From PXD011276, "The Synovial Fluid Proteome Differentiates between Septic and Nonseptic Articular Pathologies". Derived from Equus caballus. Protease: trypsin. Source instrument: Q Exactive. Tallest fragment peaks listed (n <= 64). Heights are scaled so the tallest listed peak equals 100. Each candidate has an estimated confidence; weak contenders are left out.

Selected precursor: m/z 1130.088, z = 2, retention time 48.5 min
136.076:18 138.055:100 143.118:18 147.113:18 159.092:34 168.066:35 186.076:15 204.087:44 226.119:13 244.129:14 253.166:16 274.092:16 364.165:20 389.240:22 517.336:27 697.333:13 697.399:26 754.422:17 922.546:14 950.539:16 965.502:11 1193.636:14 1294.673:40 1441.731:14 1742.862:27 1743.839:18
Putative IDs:
  (+57.02)-LREQLGPVTQDFWDKLEK (confidence 0.15)
  LRE(+57.02)QLGPVTQDFWDKLEK (confidence 0.15)
Too few site-determining ions to place the modification firmly.
Measured neutral mass: 2258.161 Da
Peak labels (best match): a1 143.118, y1 147.113, imm W 159.092, internal DK 244.129, y3 389.240, y4 517.336, b5 697.399, b6 754.422, a8 922.546, b8 950.539, y7 965.502, b11 1294.673, b12 1441.731, b14 1742.862